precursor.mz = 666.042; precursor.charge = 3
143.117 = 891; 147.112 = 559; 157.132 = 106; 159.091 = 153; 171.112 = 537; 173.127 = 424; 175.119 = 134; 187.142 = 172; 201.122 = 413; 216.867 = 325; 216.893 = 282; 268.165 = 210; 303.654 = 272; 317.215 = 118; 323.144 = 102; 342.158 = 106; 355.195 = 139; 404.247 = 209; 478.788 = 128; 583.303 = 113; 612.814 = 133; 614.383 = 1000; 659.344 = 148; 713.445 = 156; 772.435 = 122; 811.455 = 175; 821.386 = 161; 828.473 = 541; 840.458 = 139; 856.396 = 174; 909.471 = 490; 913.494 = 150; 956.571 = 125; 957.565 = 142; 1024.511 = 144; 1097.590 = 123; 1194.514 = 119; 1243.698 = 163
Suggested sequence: AVFGHQLSSLKDVPLSGIK (90%)
Modifications: none; Elemental formula: C91H150N24O26; Calculated monoisotopic mass: 1995.1153 Da; Species: Streptococcus mutans; Order not fixed by the main ion series: A1-V2, F3-G4, H5-L7, S8-L10, P14-L15, G17-I18
Assignments: 147.112 = y1; 317.215 = y3; 404.247 = y4; 614.383 = y6; 713.445 = y7; 828.473 = y8; 956.571 = y9; 478.788 = y9++; 1243.698 = y12; 811.455 = y15++; 913.494 = y17++; 171.112 = b2; 840.458 = b16++; 143.117 = a2; 173.127 = int(LS-CO); 201.122 = int(LS); 323.144 = int(GHQ); 355.195 = int(PLSG)

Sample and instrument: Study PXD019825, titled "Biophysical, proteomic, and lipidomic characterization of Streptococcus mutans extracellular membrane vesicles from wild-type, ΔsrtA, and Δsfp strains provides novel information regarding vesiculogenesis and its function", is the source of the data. Derived from Streptococcus mutans serotype C. Sample details: material: cytoplasmic membrane; medium: Terleckyj defined medium; genotype: wild type. Protease used: trypsin. MS instrument: Q Exactive HF.